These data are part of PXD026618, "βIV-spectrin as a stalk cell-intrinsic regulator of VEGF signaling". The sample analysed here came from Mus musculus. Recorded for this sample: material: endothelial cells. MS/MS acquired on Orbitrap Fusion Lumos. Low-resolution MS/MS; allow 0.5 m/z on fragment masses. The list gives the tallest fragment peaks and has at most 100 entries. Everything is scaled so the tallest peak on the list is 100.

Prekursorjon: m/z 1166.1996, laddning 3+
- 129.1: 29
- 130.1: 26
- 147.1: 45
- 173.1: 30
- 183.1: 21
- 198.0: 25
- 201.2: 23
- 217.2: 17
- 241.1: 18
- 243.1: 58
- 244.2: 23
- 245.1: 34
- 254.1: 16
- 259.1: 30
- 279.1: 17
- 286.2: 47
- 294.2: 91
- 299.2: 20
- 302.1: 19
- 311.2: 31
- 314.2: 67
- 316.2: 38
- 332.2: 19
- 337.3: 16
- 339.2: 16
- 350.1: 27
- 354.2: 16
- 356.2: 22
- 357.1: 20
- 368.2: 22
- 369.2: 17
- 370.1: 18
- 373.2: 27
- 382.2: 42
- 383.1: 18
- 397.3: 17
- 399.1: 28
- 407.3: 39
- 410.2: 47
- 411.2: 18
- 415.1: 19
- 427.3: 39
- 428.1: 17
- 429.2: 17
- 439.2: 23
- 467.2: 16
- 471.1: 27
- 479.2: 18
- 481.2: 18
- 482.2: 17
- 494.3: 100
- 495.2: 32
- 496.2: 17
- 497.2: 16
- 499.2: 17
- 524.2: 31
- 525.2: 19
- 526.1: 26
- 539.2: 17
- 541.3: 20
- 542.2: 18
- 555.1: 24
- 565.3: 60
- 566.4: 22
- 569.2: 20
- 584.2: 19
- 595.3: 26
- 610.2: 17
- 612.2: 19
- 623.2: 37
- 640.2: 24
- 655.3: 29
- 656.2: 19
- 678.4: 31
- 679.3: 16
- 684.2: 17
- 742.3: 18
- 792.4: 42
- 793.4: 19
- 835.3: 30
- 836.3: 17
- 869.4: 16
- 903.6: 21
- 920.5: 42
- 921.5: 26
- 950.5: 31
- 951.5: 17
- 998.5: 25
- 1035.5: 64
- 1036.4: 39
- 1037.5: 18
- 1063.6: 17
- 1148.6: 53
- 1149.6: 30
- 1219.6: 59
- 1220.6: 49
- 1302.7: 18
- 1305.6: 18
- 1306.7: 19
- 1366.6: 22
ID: AGNALGGVDNEEEEELGDEAMM(+15.99)ALDQNLASLFK
Est. probability: 80%
Other contenders: AGNALGGVDNEEEEELGDEAM(+15.99)MALDQNLASLFK (15%)
Same sequence; the site is what is uncertain.
Protein match: Myb-binding protein 1A (Mybbp1a, Q7TPV4)
Protein's organism: Mus musculus
Neutral mass: 3495.577 Da
Annotation under the best match:
129.1,b2 or y1-H2O
147.1,y1
243.1,b3
294.2,y2
314.2,b4
407.3,y3
427.3,b5
467.2,b6-NH3
494.3,y4
495.2,y4 iso1
524.2,b7-NH3
541.3,b7
565.3,y5
566.4,y5 iso1
678.4,y6
679.3,y6 iso1
792.4,y7
793.4,y7 iso1
869.4,b10
920.5,y8
921.5,y8 iso1
998.5,b11
1035.5,y9
1036.4,y9 iso1
1148.6,y10
1149.6,y10 iso1
1219.6,y11
1220.6,y11 iso1
1366.6,y12